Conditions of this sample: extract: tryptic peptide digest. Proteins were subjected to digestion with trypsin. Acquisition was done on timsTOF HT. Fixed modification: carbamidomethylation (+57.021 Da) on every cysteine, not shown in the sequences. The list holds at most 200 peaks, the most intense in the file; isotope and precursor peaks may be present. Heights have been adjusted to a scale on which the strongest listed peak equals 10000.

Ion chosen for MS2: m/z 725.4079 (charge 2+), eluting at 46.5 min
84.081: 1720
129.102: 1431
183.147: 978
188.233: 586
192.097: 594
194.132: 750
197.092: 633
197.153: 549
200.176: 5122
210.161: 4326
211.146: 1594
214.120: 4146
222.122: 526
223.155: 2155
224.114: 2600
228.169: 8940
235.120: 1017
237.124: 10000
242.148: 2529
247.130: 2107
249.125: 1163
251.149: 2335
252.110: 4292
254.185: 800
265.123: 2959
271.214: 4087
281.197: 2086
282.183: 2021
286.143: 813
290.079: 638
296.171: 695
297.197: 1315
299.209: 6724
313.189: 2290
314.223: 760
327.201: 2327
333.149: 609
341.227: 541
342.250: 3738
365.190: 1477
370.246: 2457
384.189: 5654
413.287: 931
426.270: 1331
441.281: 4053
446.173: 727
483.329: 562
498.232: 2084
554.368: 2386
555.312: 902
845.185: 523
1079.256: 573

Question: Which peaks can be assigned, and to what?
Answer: 84.081: K-NH3 immonium | 200.176: a2 | 210.161: b2-H2O | 211.146: b2-NH3 | 214.120: internal VN | 223.155: internal HI-CO | 224.114: internal NH-CO | 228.169: b2 | 242.148: internal VAA | 247.130: y2 | 251.149: internal HI | 252.110: internal NH | 271.214: a3 | 281.197: b3-H2O | 282.183: b3-NH3 | 299.209: b3 | 313.189: internal VAAA | 327.201: internal AAAL | 342.250: a4 | 370.246: b4 | 384.189: y3 | 413.287: a5 | 441.281: b5 | 498.232: y4 | 554.368: b6

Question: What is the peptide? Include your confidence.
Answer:
1. KVAAALVEAVNHID: 99%

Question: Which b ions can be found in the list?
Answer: b2, b3, b4, b5 and b6.